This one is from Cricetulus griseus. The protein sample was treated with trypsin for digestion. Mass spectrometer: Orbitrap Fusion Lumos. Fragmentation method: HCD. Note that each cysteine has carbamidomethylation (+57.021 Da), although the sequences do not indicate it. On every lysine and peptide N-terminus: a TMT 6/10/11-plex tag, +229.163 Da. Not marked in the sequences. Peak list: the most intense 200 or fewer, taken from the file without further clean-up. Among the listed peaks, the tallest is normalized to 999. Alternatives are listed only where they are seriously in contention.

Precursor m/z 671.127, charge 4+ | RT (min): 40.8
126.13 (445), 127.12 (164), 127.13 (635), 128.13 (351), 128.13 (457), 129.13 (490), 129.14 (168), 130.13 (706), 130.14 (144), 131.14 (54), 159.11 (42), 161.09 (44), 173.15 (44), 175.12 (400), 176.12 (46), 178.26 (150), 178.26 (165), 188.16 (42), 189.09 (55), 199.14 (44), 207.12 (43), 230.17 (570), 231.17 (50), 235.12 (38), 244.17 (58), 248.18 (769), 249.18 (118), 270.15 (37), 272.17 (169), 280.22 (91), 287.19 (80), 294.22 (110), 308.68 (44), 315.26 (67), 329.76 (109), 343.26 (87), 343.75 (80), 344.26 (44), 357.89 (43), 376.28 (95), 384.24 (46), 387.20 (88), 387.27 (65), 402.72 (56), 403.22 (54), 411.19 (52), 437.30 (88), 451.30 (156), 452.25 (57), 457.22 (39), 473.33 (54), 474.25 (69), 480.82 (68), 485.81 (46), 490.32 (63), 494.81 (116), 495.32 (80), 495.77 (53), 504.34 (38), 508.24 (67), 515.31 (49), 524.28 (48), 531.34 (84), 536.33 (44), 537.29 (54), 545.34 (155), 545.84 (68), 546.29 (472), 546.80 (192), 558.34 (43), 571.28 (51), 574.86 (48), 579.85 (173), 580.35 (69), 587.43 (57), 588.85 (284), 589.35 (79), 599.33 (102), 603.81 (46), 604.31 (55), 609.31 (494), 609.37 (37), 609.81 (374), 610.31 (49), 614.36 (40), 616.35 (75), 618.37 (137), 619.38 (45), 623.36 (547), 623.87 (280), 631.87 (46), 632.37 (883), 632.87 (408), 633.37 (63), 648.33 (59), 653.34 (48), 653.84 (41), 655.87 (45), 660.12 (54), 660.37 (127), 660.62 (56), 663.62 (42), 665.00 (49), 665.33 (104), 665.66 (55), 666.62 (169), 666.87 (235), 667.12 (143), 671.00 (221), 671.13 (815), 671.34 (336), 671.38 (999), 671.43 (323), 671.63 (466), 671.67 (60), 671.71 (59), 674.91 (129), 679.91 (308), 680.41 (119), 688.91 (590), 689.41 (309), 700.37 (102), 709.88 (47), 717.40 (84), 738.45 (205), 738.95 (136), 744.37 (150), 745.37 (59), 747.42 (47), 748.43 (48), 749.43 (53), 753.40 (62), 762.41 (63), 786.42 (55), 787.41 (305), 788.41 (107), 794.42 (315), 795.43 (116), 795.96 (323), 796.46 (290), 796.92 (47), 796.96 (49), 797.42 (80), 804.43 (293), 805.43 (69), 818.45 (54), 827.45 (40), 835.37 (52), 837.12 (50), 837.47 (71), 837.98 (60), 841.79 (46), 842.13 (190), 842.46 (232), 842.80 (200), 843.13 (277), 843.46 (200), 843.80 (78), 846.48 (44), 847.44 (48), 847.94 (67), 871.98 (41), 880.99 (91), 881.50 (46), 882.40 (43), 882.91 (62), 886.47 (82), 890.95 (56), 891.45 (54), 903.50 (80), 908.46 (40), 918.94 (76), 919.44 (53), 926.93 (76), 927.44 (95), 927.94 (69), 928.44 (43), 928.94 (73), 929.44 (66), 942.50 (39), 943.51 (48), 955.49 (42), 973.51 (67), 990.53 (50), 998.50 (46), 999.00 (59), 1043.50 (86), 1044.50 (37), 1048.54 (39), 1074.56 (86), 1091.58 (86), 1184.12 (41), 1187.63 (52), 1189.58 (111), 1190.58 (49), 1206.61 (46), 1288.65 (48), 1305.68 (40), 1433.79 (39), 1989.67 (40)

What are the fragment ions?
y1 +R 175.12 | y2 +P 272.17 | y4 +SR 515.31 | y5 +T 616.35 | y5(2+) 308.68 | y6 +T 717.40 | y7 +S 804.43 | y7(2+) 402.72 | y8 +V 903.50 | y8(2+) 452.25 | y9 +S 990.53 | y9(2+) 495.77 | y10 +T 1091.58 | y10(2+) 546.29 | y11 +D 1206.61 | y11(2+) 603.81 | y12 +V 1305.68 | y12(2+) 653.34 | y13(2+) +L 709.88 | y14(2+) +S 753.40 | y15(2+) +S 796.92 | y16(2+) +T 847.44 | y17(2+) +S 890.95 | y19(2+) +SQ 998.50 | b1 +K 587.43 | b1(2+) 294.22 | b2(2+) +V 343.75 | b3(2+) +S 387.27 | b4(2+) +Q 451.30 | b5(2+) +S 494.81 | b6(2+) +T 545.34 | b7(2+) +S 588.85 | b8(2+) +S 632.37 | b9(2+) +L 688.91 | b10(2+) +V 738.45 | b11(2+) +D 795.96 | b12(2+) +T 846.48 | y5-NH3 599.33 | y6-NH3 700.37 | y7-H2O 786.42 | y7-NH3 787.41 | y8-NH3 886.47 | y9-NH3 973.51 | y10-NH3 1074.56 | y10-H2O(2+) 537.29 | y11-NH3 1189.58 | y12-NH3 1288.65 | b5-H2O(2+) 485.81 | b6-H2O(2+) 536.33 | b7-H2O(2+) 579.85 | b8-H2O(2+) 623.36 | b9-H2O(2+) 679.91 | b12-H2O(2+) 837.47 | b13-H2O(2+) 880.99 | precursor-H2O(4+) 666.62 | precursor-NH3(4+) 666.87 | precursor(4+) 671.13 | int. ST-CO 161.09 | int. ST 189.09 | whole tag 230.17 | tag reporter 126.13 | tag reporter 127.12 | tag reporter 127.13 | tag reporter 128.13 | tag reporter 128.13 | tag reporter 129.13 | tag reporter 129.14 | tag reporter 130.13 | tag reporter 130.14 | tag reporter 131.14 | y1 M+1 176.12 | whole tag M+1 231.17 | y7(2+) M+1 403.22 | b5(2+) M+1 495.32 | b6(2+) M+1 545.84 | y10(2+) M+1 546.80 | b7-H2O(2+) M+1 580.35 | b7(2+) M+1 589.35 | y11(2+) M+1 604.31 | b8-H2O(2+) M+1 623.87 | b8(2+) M+1 632.87 | b8(2+) M+2 633.37 | y12(2+) M+1 653.84 | precursor-NH3(4+) M+1 667.12 | precursor(4+) M+1 671.38 | precursor(4+) M+2 671.63 | b9-H2O(2+) M+1 680.41 | b9(2+) M+1 689.41 | b10(2+) M+1 738.95 | y7-NH3 M+1 788.41 | b11(2+) M+1 796.46 | b11(2+) M+2 796.96 | y15(2+) M+1 797.42 | y7 M+1 805.43 | b12-H2O(2+) M+1 837.98 | y16(2+) M+1 847.94 | b13-H2O(2+) M+1 881.50 | y17(2+) M+1 891.45 | y19(2+) M+1 999.00 | y11-NH3 M+1 1190.58

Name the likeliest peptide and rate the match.
1. KVSQSTSSLVDTSVSTTSRPR (prob. 0.99)

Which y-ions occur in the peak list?
y1, y2, y4, y5, y6, y7, y8, y9, y10, y11, y12, y13, y14, y15, y16, y17 and y19.

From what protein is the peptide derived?
lysophospholipase (Pnpla6, A0A9J7JI58), residues 98 to 118 (other genes whose proteins hold it: 2).